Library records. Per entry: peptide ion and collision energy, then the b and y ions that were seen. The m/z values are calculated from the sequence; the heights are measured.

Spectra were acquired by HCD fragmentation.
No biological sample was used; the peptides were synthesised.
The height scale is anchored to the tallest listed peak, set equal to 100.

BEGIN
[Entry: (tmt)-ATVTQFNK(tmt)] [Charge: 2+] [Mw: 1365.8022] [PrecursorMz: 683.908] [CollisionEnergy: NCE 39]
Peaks
  301.207 | 75 (b1)
  376.276 | 90 (y1)
  402.255 | 100 (b2)
  490.319 | 55 (y2)
  501.323 | 65 (b3)
  602.371 | 42 (b4)
  637.387 | 65 (y3)
  730.430 | 55 (b5)
  765.446 | 28 (y4)
  866.493 | 73 (y5)
  877.498 | 33 (b6)
  965.562 | 18 (y6)
  991.541 | 21 (b7)
  1066.609 | 36 (y7)
END

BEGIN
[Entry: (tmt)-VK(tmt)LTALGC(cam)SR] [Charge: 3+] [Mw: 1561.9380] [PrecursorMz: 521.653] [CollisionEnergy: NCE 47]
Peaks
  175.119 | 80 (y1)
  262.151 | 19 (y2)
  329.239 | 53 (b1)
  343.752 | 41 (b2++)
  400.294 | 31 (b3++)
  422.182 | 5 (y3)
  450.818 | 100 (b4++)
  479.203 | 32 (y4)
  486.336 | 87 (b5++)
  542.878 | 20 (b6++)
  571.389 | 26 (b7++)
  592.287 | 19 (y5)
  617.861 | 20 (y9++)
  663.324 | 23 (y6)
  686.497 | 4 (b2)
  694.920 | 8 (b9++)
  764.372 | 35 (y7)
  877.456 | 23 (y8)
END

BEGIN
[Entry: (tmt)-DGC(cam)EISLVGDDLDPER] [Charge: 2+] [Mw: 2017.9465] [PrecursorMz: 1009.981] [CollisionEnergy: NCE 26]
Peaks
  175.119 | 7 (y1)
  345.197 | 9 (b1)
  401.214 | 100 (y3)
  402.219 | 12 (b2)
  516.241 | 1 (y4)
  562.249 | 1 (b3)
  629.325 | 12 (y5)
  691.292 | 4 (b4)
  744.352 | 8 (y6)
  804.376 | 4 (b5)
  891.408 | 2 (b6)
  916.401 | 3 (y8)
  1004.492 | 2 (b7)
  1015.469 | 1 (y9)
  1103.560 | 3 (b8)
  1215.585 | 1 (y11)
  1275.609 | 2 (b10)
  1390.636 | 2 (b11)
  1618.747 | 2 (b13)
END

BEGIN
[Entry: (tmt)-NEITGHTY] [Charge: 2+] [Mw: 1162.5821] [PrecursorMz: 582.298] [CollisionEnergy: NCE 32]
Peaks
  182.081 | 6 (y1)
  283.129 | 15 (y2)
  344.213 | 3 (b1)
  420.188 | 4 (y3)
  441.238 | 45 (b6++)
  473.256 | 21 (b2)
  477.209 | 2 (y4)
  491.761 | 51 (b7++)
  578.257 | 2 (y5)
  586.340 | 20 (b3)
  687.387 | 25 (b4)
  744.409 | 100 (b5)
  881.468 | 11 (b6)
END

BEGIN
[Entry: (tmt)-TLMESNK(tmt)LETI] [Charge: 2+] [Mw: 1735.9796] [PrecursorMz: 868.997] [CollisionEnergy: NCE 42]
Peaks
  132.102 | 1 (y1)
  233.150 | 2 (y2)
  331.218 | 100 (b1)
  444.302 | 73 (b2)
  575.342 | 40 (b3)
  631.863 | 25 (b7++)
  688.405 | 10 (b8++)
  704.385 | 39 (b4)
  752.926 | 12 (b9++)
  791.417 | 19 (b5)
  803.450 | 2 (b10++)
  832.534 | 8 (y5)
  905.460 | 18 (b6)
  946.577 | 4 (y6)
  1162.652 | 5 (y8)
  1293.692 | 4 (y9)
  1406.776 | 4 (y10)
END

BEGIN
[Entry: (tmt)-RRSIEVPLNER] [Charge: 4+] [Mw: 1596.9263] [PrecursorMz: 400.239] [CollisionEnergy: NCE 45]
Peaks
  175.119 | 39 (y1)
  181.462 | 2 (b2+++)
  210.473 | 13 (b3+++)
  271.690 | 6 (b2++)
  291.182 | 34 (b5+++)
  304.162 | 10 (y2)
  315.206 | 11 (b3++)
  324.205 | 1 (b6+++)
  371.748 | 13 (b4++)
  386.271 | 4 (b1)
  418.204 | 35 (y3)
  436.269 | 100 (b5++)
  485.803 | 3 (b6++)
  531.289 | 17 (y4)
  628.341 | 7 (y5)
  871.531 | 2 (b5)
END

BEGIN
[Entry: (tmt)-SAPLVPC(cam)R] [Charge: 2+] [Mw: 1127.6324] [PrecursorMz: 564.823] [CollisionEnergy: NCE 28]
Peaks
  175.119 | 35 (y1)
  317.202 | 26 (b1)
  388.239 | 57 (b2)
  432.202 | 30 (y3)
  531.271 | 6 (y4)
  598.376 | 33 (b4)
  697.445 | 100 (b5)
  741.408 | 55 (y6)
  812.445 | 22 (y7)
  954.528 | 16 (b7)
END

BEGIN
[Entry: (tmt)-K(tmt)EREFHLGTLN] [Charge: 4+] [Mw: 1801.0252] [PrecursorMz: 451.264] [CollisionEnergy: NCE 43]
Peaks
  133.061 | 69 (y1)
  246.145 | 3 (y2)
  291.529 | 4 (b3+++)
  294.218 | 10 (b1++)
  334.543 | 15 (b4+++)
  358.739 | 6 (b2++)
  383.566 | 13 (b5+++)
  429.252 | 100 (b6+++)
  436.790 | 8 (b3++)
  466.947 | 12 (b7+++)
  485.954 | 30 (b8+++)
  501.311 | 17 (b4++)
  519.636 | 1 (b9+++)
  574.845 | 35 (b5++)
  587.428 | 3 (b1)
  643.375 | 73 (b6++)
  699.917 | 3 (b7++)
  716.471 | 2 (b2)
  728.427 | 7 (b8++)
  1148.683 | 2 (b5)
END

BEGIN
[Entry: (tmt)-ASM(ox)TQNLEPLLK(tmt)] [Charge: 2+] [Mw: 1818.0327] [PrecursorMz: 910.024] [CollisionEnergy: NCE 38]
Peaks
  301.207 | 28 (b1)
  376.276 | 66 (y1)
  388.239 | 23 (b2)
  489.360 | 31 (y2)
  535.275 | 5 (b3)
  602.444 | 5 (y3)
  636.322 | 4 (b4)
  699.497 | 100 (y4)
  764.381 | 3 (b5)
  828.539 | 15 (y5)
  941.623 | 6 (y6)
  991.508 | 3 (b7)
  1055.666 | 5 (y7)
  1120.551 | 6 (b8)
  1183.725 | 5 (y8)
  1284.772 | 3 (y9)
END

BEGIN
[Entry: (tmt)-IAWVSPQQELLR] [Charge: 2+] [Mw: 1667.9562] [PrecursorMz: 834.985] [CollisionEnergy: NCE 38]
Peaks
  175.119 | 52 (y1)
  288.203 | 7 (y2)
  343.254 | 100 (b1)
  401.287 | 22 (y3)
  414.291 | 91 (b2)
  530.330 | 5 (y4)
  600.371 | 46 (b3)
  658.388 | 4 (y5)
  699.439 | 30 (b4)
  786.471 | 33 (b5)
  883.500 | 16 (y7)
  970.532 | 23 (y8)
  1011.582 | 4 (b7)
  1069.600 | 15 (y9)
  1255.679 | 14 (y10)
  1268.684 | 2 (b9)
  1326.716 | 21 (y11)
  1494.852 | 1 (b11)
END

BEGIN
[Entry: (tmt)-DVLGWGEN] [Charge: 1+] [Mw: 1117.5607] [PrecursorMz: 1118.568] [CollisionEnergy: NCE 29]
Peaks
  133.061 | 2 (y1)
  319.125 | 2 (y3)
  345.197 | 54 (b1)
  444.266 | 84 (b2)
  505.204 | 3 (y4)
  557.350 | 100 (b3)
  562.226 | 2 (y5)
  614.371 | 87 (b4)
  675.310 | 4 (y6)
  774.378 | 2 (y7)
  800.450 | 50 (b5)
  857.472 | 23 (b6)
  986.514 | 37 (b7)
END

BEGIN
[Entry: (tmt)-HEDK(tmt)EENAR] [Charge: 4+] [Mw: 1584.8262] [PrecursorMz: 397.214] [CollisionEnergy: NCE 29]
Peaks
  175.119 | 16 (y1)
  184.118 | 29 (b1++)
  246.156 | 12 (y2)
  248.639 | 15 (b2++)
  306.153 | 100 (b3++)
  323.524 | 38 (b4+++)
  360.199 | 37 (y3)
  366.538 | 32 (b5+++)
  367.229 | 61 (b1)
  409.552 | 11 (b6+++)
  447.566 | 3 (b7+++)
  484.782 | 30 (b4++)
  488.275 | 45 (y6++)
  489.242 | 30 (y4)
  496.272 | 11 (b2)
  545.788 | 33 (y7++)
  549.303 | 11 (b5++)
  610.309 | 21 (y8++)
  611.299 | 17 (b3)
  618.284 | 26 (y5)
END

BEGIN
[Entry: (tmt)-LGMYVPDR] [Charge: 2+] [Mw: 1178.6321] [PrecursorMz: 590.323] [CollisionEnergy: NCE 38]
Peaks
  175.119 | 100 (y1)
  290.146 | 1 (y2)
  343.254 | 15 (b1)
  387.199 | 17 (y3)
  400.276 | 11 (b2)
  486.267 | 4 (y4)
  531.316 | 30 (b3)
  649.330 | 5 (y5)
  694.380 | 42 (b4)
  780.371 | 3 (y6)
  793.448 | 20 (b5)
  837.392 | 18 (y7)
  1005.528 | 13 (b7)
END